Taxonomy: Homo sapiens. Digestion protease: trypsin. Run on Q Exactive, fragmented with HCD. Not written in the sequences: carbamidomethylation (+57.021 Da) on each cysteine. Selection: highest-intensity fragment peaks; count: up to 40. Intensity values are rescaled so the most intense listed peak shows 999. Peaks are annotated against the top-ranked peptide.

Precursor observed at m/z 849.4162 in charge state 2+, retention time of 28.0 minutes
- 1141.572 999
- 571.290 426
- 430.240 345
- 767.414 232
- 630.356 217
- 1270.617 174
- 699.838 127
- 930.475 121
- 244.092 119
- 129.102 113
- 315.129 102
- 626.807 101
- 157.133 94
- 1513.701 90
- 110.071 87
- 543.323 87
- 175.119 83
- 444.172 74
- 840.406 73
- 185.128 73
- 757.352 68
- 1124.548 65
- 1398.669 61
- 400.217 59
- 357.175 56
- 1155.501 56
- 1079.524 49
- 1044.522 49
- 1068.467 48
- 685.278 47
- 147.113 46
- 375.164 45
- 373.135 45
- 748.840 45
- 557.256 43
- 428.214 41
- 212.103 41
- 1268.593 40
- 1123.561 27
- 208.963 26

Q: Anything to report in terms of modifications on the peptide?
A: Yes, the peptide carries deamidation on N3.

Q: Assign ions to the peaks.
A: 175.12 y1, 430.24 y4, 543.32 y5, 630.36 y6, 767.41 y7, 930.48 y8, 1044.52 y9, 1141.57 y10, 571.29 y10++, 1270.62 y11, 1398.67 y13, 699.84 y13++, 1513.70 y14, 757.35 y14++, 185.13 b2, 357.18 b4, 428.21 b5, 557.26 b6, 1068.47 b10, 1155.50 b11, 1268.59 b12, 1123.56 y10-H2O, 1124.55 y10-NH3, 626.81 y11-H2O++, 748.84 y14-NH3++, 157.13 a2, 400.22 a5, 840.41 parent-H2O++, 212.10 internal-PN, 244.09 internal-N[Deamidated]GA, 373.14 internal-N[Deamidated]GAE, 375.16 internal-PNY, 110.07 imm(H)

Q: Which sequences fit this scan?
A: ALN[Deamidated]GAEPNYHSLPSAR
How sure: 0.99

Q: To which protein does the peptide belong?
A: Ragulator complex protein LAMTOR1 (LAMTOR1, Q6IAA8), residues 32 to 47.

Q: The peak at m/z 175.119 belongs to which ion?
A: The identity of the m/z 175.119 peak is y1: the last residue (R), charge 1+.

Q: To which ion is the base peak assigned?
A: m/z 1141.572: y10, the last 10 residues (PNYHSLPSAR), charge 1+.